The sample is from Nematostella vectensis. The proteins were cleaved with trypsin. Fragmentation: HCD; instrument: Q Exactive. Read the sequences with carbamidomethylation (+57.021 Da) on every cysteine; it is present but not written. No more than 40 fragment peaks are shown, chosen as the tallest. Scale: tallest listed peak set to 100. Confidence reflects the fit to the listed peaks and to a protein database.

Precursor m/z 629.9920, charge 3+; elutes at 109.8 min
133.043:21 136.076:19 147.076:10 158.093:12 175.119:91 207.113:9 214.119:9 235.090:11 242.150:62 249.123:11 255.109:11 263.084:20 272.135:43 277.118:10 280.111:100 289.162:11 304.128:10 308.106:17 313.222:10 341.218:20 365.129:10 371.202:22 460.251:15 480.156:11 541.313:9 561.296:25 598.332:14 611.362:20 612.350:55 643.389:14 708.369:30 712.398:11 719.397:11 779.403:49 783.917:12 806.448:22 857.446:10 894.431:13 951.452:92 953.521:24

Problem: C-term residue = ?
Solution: The residue is arginine (R).

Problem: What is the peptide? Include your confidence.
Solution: SSFEEINKFYNQILR [almost certain]

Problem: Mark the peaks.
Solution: 175.119 (y1) | 953.521 (y7) | 806.448 (y6) | 136.076 (imm. Y) | 598.332 (y9^2) | 643.389 (y5) | 158.093 (y1-NH3) | 783.917 (y12^2) | 719.397 (y11^2) | 304.128 (b3-H2O) | 147.076 (a2) | 857.446 (y13^2) | 541.313 (y8^2)

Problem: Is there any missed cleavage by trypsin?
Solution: The peptide has 1, after K8.

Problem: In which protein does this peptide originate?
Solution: Small monomeric GTPase (NEMVEDRAFT_v1g187679, A7SAS1), residues 96 to 110.

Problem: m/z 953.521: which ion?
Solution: m/z 953.521 = y7; the last 7 residues (FYNQILR), charge 1+.